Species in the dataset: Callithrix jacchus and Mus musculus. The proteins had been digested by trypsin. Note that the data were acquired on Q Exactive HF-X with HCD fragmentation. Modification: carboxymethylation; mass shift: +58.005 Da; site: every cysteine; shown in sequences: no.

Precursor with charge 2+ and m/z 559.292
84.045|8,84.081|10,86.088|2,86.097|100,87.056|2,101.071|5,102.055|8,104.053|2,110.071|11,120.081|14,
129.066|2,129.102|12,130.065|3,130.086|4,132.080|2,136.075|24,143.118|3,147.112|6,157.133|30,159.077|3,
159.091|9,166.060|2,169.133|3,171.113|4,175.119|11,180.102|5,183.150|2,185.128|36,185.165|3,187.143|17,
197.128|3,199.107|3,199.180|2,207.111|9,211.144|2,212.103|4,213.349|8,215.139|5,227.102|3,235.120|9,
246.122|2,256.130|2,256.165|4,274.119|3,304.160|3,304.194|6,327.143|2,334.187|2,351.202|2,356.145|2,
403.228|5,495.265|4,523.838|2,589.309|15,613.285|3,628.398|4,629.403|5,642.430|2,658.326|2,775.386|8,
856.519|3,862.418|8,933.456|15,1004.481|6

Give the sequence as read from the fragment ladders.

Precursor: m/z 559.292; charge: 2+; neutral mass: 1116.569 Da.

y fragments, read from the C-terminus, starting with one water and one proton (19.018):
y1 175.119: +156.101 = R
y2 304.160: +129.041 = E
y3 403.228: +99.068 = V
y4 589.309: +186.081 = W
y5 775.386: +186.077 = W
y6 862.418: +87.032 = S
y7 933.456: +71.038 = A
Subtracting the last y ion from MH+: 184.12 = possibly A + L/I (order not shown)

b ions in order from the N-terminus, measured from a proton (1.007):
b2 185.128: +184.121 = possibly A + L/I (order not shown)
b3 256.165: +71.037 = A

Reading, N- to C-terminus: [gap 184.121]ASWWVER (unresolved stretches are given as masses).

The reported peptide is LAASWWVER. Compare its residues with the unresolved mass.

- LA: calculated 184.121, observed 184.121
The whole peptide comes to 1116.572 Da, against 1116.569 measured.

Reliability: 0.99
Fragment matches: 84.045 immonium E-18, 86.097 immonium L/I, 102.055 immonium E, 157.133 a(2), 159.077 internal AS, 159.091 immonium W, 175.119 y(1), 185.128 b(2), 246.122 internal SW-28, 256.165 b(3), 274.119 internal SW, 304.160 y(2), 403.228 y(3), 589.309 y(4), 775.386 y(5), 862.418 y(6), 933.456 y(7)